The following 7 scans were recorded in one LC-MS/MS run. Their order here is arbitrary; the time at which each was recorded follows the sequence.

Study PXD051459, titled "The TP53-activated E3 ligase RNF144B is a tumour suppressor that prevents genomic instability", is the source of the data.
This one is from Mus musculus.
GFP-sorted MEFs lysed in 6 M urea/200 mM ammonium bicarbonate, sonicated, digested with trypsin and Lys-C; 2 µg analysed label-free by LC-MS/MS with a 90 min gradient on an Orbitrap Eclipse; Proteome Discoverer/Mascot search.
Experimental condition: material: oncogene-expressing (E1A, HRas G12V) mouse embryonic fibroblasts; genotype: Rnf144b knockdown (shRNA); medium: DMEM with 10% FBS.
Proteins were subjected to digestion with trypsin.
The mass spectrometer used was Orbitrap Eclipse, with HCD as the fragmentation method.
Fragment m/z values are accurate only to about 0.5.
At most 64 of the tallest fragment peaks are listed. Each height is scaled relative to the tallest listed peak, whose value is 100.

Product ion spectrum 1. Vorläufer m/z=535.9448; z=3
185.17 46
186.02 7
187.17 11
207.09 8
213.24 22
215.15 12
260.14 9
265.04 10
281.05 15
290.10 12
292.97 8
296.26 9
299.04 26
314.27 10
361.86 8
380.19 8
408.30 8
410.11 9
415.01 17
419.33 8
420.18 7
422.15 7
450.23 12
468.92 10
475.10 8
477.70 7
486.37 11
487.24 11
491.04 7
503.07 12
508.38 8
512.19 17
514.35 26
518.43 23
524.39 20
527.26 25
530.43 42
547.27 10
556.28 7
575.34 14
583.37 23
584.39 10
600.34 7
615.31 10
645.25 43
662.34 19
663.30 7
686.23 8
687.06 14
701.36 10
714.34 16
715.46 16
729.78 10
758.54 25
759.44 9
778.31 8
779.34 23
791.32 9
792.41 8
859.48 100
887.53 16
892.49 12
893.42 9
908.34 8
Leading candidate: RLQNAMTESGVMLR
Conf.: very high, 99%
Fragment annotation:
185.17 46 <n/a>
186.02 7 <n/a>
187.17 11 <n/a>
207.09 8 <n/a>
213.24 22 <n/a>
215.15 12 <n/a>
260.14 9 <n/a>
265.04 10 <n/a>
281.05 15 <n/a>
290.10 12 <n/a>
292.97 8 <n/a>
296.26 9 <n/a>
299.04 26 <n/a>
314.27 10 <n/a>
361.86 8 <n/a>
380.19 8 <b3-H2O>
408.30 8 <b7^2>
410.11 9 <n/a>
415.01 17 <n/a>
419.33 8 <y3>
420.18 7 <n/a>
422.15 7 <n/a>
450.23 12 <n/a>
468.92 10 <n/a>
475.10 8 <n/a>
477.70 7 <n/a>
486.37 11 <n/a>
487.24 11 <n/a>
491.04 7 <n/a>
503.07 12 <n/a>
508.38 8 <n/a>
512.19 17 <b4 or y9^2>
514.35 26 <n/a>
518.43 23 <y4>
524.39 20 <n/a>
527.26 25 <n/a>
530.43 42 <n/a>
547.27 10 <n/a>
556.28 7 <n/a>
575.34 14 <y5>
583.37 23 <b5>
584.39 10 <b5 13C>
600.34 7 <n/a>
615.31 10 <n/a>
645.25 43 <y6-NH3>
662.34 19 <y6>
663.30 7 <y6 13C>
686.23 8 <n/a>
687.06 14 <n/a>
701.36 10 <n/a>
714.34 16 <b6>
715.46 16 <n/a>
729.78 10 <n/a>
758.54 25 <n/a>
759.44 9 <n/a>
778.31 8 <n/a>
779.34 23 <n/a>
791.32 9 <y7>
792.41 8 <n/a>
859.48 100 <n/a>
887.53 16 <n/a>
892.49 12 <y8>
893.42 9 <n/a>
908.34 8 <n/a>
Recorded at 41.4 min

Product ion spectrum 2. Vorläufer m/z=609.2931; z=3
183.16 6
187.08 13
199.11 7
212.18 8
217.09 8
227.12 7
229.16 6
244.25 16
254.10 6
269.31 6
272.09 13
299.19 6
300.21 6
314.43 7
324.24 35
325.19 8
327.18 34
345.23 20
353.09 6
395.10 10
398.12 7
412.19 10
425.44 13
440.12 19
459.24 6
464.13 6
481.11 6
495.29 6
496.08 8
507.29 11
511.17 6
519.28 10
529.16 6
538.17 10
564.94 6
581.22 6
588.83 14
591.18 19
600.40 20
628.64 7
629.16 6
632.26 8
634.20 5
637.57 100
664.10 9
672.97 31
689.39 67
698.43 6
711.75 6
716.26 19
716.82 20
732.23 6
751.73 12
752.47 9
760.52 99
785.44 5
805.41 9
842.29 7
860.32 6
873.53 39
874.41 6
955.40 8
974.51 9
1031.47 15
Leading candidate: (-17.03)-QVLASAPTDNNLC(+57.02)HFR
Conf.: very high, 99%
Fragment annotation:
183.16 6 <a2>
187.08 13 <n/a>
199.11 7 <n/a>
212.18 8 <n/a>
217.09 8 <n/a>
227.12 7 <n/a>
229.16 6 <n/a>
244.25 16 <n/a>
254.10 6 <n/a>
269.31 6 <n/a>
272.09 13 <n/a>
299.19 6 <n/a>
300.21 6 <n/a>
314.43 7 <n/a>
324.24 35 <b3>
325.19 8 <n/a>
327.18 34 <n/a>
345.23 20 <n/a>
353.09 6 <n/a>
395.10 10 <b4>
398.12 7 <n/a>
412.19 10 <n/a>
425.44 13 <n/a>
440.12 19 <n/a>
459.24 6 <y3>
464.13 6 <n/a>
481.11 6 <n/a>
495.29 6 <n/a>
496.08 8 <n/a>
507.29 11 <n/a>
511.17 6 <n/a>
519.28 10 <n/a>
529.16 6 <n/a>
538.17 10 <y8^2>
564.94 6 <n/a>
581.22 6 <n/a>
588.83 14 <y9^2>
591.18 19 <n/a>
600.40 20 <n/a>
628.64 7 <n/a>
629.16 6 <n/a>
632.26 8 <b7-H2O>
634.20 5 <n/a>
637.57 100 <y10^2>
664.10 9 <n/a>
672.97 31 <y11^2>
689.39 67 <n/a>
698.43 6 <n/a>
711.75 6 <n/a>
716.26 19 <n/a>
716.82 20 <y12^2>
732.23 6 <n/a>
751.73 12 <y13^2 or b8>
752.47 9 <n/a>
760.52 99 <n/a>
785.44 5 <n/a>
805.41 9 <n/a>
842.29 7 <n/a>
860.32 6 <n/a>
873.53 39 <n/a>
874.41 6 <n/a>
955.40 8 <n/a>
974.51 9 <n/a>
1031.47 15 <n/a>
Recorded at 67.1 min

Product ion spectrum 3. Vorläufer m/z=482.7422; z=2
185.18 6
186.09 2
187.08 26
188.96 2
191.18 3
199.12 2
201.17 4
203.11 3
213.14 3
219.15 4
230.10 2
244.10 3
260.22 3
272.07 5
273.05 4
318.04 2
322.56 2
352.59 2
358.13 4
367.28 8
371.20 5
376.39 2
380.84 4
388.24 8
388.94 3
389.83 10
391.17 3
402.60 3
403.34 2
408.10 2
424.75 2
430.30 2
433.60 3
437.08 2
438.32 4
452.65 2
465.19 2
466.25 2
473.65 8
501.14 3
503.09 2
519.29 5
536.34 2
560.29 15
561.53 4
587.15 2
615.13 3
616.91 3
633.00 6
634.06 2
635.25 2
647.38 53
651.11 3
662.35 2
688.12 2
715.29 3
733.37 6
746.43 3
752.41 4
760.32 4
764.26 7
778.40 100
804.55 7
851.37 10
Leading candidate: SVMSGDQLK
Conf.: very high, 99%
Fragment annotation:
185.18 6 <n/a>
186.09 2 <n/a>
187.08 26 <b2>
188.96 2 <n/a>
191.18 3 <n/a>
199.12 2 <n/a>
201.17 4 <n/a>
203.11 3 <n/a>
213.14 3 <n/a>
219.15 4 <n/a>
230.10 2 <n/a>
244.10 3 <n/a>
260.22 3 <y2>
272.07 5 <n/a>
273.05 4 <n/a>
318.04 2 <b3>
322.56 2 <n/a>
352.59 2 <n/a>
358.13 4 <n/a>
367.28 8 <n/a>
371.20 5 <y3-NH3>
376.39 2 <n/a>
380.84 4 <n/a>
388.24 8 <y3>
388.94 3 <n/a>
389.83 10 <y7^2>
391.17 3 <n/a>
402.60 3 <n/a>
403.34 2 <n/a>
408.10 2 <n/a>
424.75 2 <n/a>
430.30 2 <n/a>
433.60 3 <n/a>
437.08 2 <n/a>
438.32 4 <n/a>
452.65 2 <n/a>
465.19 2 <n/a>
466.25 2 <n/a>
473.65 8 <p-H2O^2>
501.14 3 <n/a>
503.09 2 <n/a>
519.29 5 <n/a>
536.34 2 <n/a>
560.29 15 <y5>
561.53 4 <n/a>
587.15 2 <n/a>
615.13 3 <n/a>
616.91 3 <n/a>
633.00 6 <n/a>
634.06 2 <n/a>
635.25 2 <n/a>
647.38 53 <y6>
651.11 3 <n/a>
662.35 2 <n/a>
688.12 2 <n/a>
715.29 3 <n/a>
733.37 6 <n/a>
746.43 3 <n/a>
752.41 4 <n/a>
760.32 4 <y7-H2O>
764.26 7 <n/a>
778.40 100 <y7>
804.55 7 <n/a>
851.37 10 <n/a>
Recorded at 24.3 min

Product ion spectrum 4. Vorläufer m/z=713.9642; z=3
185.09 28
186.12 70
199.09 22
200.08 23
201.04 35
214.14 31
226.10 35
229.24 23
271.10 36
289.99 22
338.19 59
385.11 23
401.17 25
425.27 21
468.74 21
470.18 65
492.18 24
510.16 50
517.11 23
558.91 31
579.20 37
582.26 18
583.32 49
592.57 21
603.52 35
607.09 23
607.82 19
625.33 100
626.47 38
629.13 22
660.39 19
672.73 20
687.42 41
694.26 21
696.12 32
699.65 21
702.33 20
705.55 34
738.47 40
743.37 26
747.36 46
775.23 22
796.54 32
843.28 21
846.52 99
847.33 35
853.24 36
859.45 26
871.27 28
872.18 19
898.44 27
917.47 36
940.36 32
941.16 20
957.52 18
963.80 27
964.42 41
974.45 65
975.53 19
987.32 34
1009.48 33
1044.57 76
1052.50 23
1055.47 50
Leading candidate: NVPQEDIC(+57.02)EDSDIDGDYR
Conf.: very high, 99%
Fragment annotation:
185.09 28 <n/a>
186.12 70 <a2>
199.09 22 <n/a>
200.08 23 <n/a>
201.04 35 <n/a>
214.14 31 <b2>
226.10 35 <n/a>
229.24 23 <n/a>
271.10 36 <n/a>
289.99 22 <n/a>
338.19 59 <y2>
385.11 23 <n/a>
401.17 25 <n/a>
425.27 21 <n/a>
468.74 21 <n/a>
470.18 65 <n/a>
492.18 24 <y4-H2O>
510.16 50 <y4>
517.11 23 <n/a>
558.91 31 <n/a>
579.20 37 <n/a>
582.26 18 <n/a>
583.32 49 <n/a>
592.57 21 <n/a>
603.52 35 <n/a>
607.09 23 <n/a>
607.82 19 <n/a>
625.33 100 <y5>
626.47 38 <y5 13C>
629.13 22 <n/a>
660.39 19 <n/a>
672.73 20 <y11^2>
687.42 41 <n/a>
694.26 21 <n/a>
696.12 32 <n/a>
699.65 21 <n/a>
702.33 20 <n/a>
705.55 34 <n/a>
738.47 40 <y6>
743.37 26 <n/a>
747.36 46 <n/a>
775.23 22 <n/a>
796.54 32 <b7>
843.28 21 <n/a>
846.52 99 <n/a>
847.33 35 <n/a>
853.24 36 <y7>
859.45 26 <n/a>
871.27 28 <n/a>
872.18 19 <n/a>
898.44 27 <n/a>
917.47 36 <n/a>
940.36 32 <y8>
941.16 20 <y8 13C>
957.52 18 <n/a>
963.80 27 <y16^2>
964.42 41 <n/a>
974.45 65 <b17-H2O^2>
975.53 19 <n/a>
987.32 34 <n/a>
1009.48 33 <n/a>
1044.57 76 <n/a>
1052.50 23 <n/a>
1055.47 50 <y9>
Recorded at 55.6 min

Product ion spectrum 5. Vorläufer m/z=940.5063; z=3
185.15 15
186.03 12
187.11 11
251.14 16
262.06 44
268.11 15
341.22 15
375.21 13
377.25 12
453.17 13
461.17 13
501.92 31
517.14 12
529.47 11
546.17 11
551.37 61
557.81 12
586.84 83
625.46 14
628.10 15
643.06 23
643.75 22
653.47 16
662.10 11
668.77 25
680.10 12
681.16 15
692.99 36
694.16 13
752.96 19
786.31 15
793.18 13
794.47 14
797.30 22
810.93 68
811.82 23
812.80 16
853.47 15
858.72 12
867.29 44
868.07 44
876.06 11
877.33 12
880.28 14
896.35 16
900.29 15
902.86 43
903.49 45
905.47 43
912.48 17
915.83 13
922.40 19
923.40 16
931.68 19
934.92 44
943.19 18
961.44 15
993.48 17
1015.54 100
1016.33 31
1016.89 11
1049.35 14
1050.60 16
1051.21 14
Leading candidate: RYQAEADAPVALVVHIAPESVLIDSR
Conf.: very high, 99%
Fragment annotation:
185.15 15 <n/a>
186.03 12 <n/a>
187.11 11 <n/a>
251.14 16 <n/a>
262.06 44 <y2>
268.11 15 <n/a>
341.22 15 <n/a>
375.21 13 <n/a>
377.25 12 <y3>
453.17 13 <b8^2>
461.17 13 <n/a>
501.92 31 <b9^2>
517.14 12 <n/a>
529.47 11 <n/a>
546.17 11 <n/a>
551.37 61 <b10^2>
557.81 12 <n/a>
586.84 83 <b11^2>
625.46 14 <n/a>
628.10 15 <n/a>
643.06 23 <n/a>
643.75 22 <n/a>
653.47 16 <n/a>
662.10 11 <n/a>
668.77 25 <n/a>
680.10 12 <n/a>
681.16 15 <n/a>
692.99 36 <b13^2>
694.16 13 <n/a>
752.96 19 <n/a>
786.31 15 <n/a>
793.18 13 <n/a>
794.47 14 <n/a>
797.30 22 <n/a>
810.93 68 <b15^2>
811.82 23 <n/a>
812.80 16 <n/a>
853.47 15 <n/a>
858.72 12 <n/a>
867.29 44 <b16^2>
868.07 44 <n/a>
876.06 11 <n/a>
877.33 12 <n/a>
880.28 14 <n/a>
896.35 16 <n/a>
900.29 15 <n/a>
902.86 43 <b17^2>
903.49 45 <n/a>
905.47 43 <b8>
912.48 17 <n/a>
915.83 13 <n/a>
922.40 19 <n/a>
923.40 16 <n/a>
931.68 19 <n/a>
934.92 44 <p-H2O^3>
943.19 18 <n/a>
961.44 15 <n/a>
993.48 17 <y19^2>
1015.54 100 <y9>
1016.33 31 <n/a>
1016.89 11 <n/a>
1049.35 14 <n/a>
1050.60 16 <n/a>
1051.21 14 <n/a>
Recorded at 85.9 min

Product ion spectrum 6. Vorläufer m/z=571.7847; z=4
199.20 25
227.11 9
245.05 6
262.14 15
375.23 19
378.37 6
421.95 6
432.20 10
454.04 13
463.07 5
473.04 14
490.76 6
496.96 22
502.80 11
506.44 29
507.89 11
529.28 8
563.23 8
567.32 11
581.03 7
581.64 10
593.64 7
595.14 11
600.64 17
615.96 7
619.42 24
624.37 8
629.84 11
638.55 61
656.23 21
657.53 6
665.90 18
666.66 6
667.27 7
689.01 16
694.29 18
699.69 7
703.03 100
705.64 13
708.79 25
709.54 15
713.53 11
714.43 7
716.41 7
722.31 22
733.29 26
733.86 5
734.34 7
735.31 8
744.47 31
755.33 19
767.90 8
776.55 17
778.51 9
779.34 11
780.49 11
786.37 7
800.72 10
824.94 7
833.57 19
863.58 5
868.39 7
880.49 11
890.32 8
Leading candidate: LGNHGLIHGDFNEFNLMLDK
Conf.: very high, 99%
Fragment annotation:
199.20 25 <n/a>
227.11 9 <n/a>
245.05 6 <n/a>
262.14 15 <y2>
375.23 19 <y3>
378.37 6 <n/a>
421.95 6 <n/a>
432.20 10 <n/a>
454.04 13 <n/a>
463.07 5 <n/a>
473.04 14 <n/a>
490.76 6 <n/a>
496.96 22 <n/a>
502.80 11 <n/a>
506.44 29 <y4>
507.89 11 <b10^2>
529.28 8 <n/a>
563.23 8 <n/a>
567.32 11 <p-H2O^4>
581.03 7 <n/a>
581.64 10 <b11^2>
593.64 7 <n/a>
595.14 11 <n/a>
600.64 17 <n/a>
615.96 7 <n/a>
619.42 24 <y5>
624.37 8 <n/a>
629.84 11 <n/a>
638.55 61 <b12^2>
656.23 21 <n/a>
657.53 6 <n/a>
665.90 18 <n/a>
666.66 6 <n/a>
667.27 7 <n/a>
689.01 16 <n/a>
694.29 18 <n/a>
699.69 7 <n/a>
703.03 100 <b13^2>
705.64 13 <y18^3 or b7>
708.79 25 <n/a>
709.54 15 <n/a>
713.53 11 <n/a>
714.43 7 <n/a>
716.41 7 <y6-NH3>
722.31 22 <y12^2>
733.29 26 <y6>
733.86 5 <n/a>
734.34 7 <n/a>
735.31 8 <n/a>
744.47 31 <n/a>
755.33 19 <n/a>
767.90 8 <n/a>
776.55 17 <b14^2>
778.51 9 <n/a>
779.34 11 <n/a>
780.49 11 <n/a>
786.37 7 <n/a>
800.72 10 <n/a>
824.94 7 <n/a>
833.57 19 <b15^2>
863.58 5 <n/a>
868.39 7 <n/a>
880.49 11 <y7>
890.32 8 <b16^2>
Recorded at 74.3 min

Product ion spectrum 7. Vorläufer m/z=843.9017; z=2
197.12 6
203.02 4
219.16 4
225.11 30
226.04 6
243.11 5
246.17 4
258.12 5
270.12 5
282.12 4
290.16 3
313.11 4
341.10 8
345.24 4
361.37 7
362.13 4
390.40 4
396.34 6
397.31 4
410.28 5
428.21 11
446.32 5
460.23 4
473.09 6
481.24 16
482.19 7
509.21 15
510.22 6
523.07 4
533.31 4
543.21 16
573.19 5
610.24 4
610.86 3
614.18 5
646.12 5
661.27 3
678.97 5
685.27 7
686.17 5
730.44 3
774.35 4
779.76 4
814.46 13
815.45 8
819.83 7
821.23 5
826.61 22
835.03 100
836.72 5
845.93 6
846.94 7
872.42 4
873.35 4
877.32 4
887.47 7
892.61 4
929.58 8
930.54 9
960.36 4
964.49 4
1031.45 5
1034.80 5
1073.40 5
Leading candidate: LEFQQQLGEAPGDASP
Conf.: very high, 99%
Fragment annotation:
197.12 6 <n/a>
203.02 4 <y2>
219.16 4 <n/a>
225.11 30 <b2-H2O>
226.04 6 <n/a>
243.11 5 <b2>
246.17 4 <n/a>
258.12 5 <n/a>
270.12 5 <n/a>
282.12 4 <n/a>
290.16 3 <n/a>
313.11 4 <n/a>
341.10 8 <n/a>
345.24 4 <n/a>
361.37 7 <n/a>
362.13 4 <n/a>
390.40 4 <b3>
396.34 6 <n/a>
397.31 4 <n/a>
410.28 5 <n/a>
428.21 11 <y5-H2O>
446.32 5 <y5>
460.23 4 <n/a>
473.09 6 <n/a>
481.24 16 <n/a>
482.19 7 <n/a>
509.21 15 <n/a>
510.22 6 <n/a>
523.07 4 <n/a>
533.31 4 <n/a>
543.21 16 <y6>
573.19 5 <n/a>
610.24 4 <n/a>
610.86 3 <n/a>
614.18 5 <y7>
646.12 5 <n/a>
661.27 3 <n/a>
678.97 5 <n/a>
685.27 7 <n/a>
686.17 5 <n/a>
730.44 3 <n/a>
774.35 4 <b6>
779.76 4 <n/a>
814.46 13 <n/a>
815.45 8 <n/a>
819.83 7 <n/a>
821.23 5 <n/a>
826.61 22 <n/a>
835.03 100 <p-H2O^2>
836.72 5 <n/a>
845.93 6 <n/a>
846.94 7 <n/a>
872.42 4 <n/a>
873.35 4 <n/a>
877.32 4 <n/a>
887.47 7 <b7>
892.61 4 <n/a>
929.58 8 <n/a>
930.54 9 <n/a>
960.36 4 <n/a>
964.49 4 <n/a>
1031.45 5 <n/a>
1034.80 5 <n/a>
1073.40 5 <b9>
Recorded at 74.1 min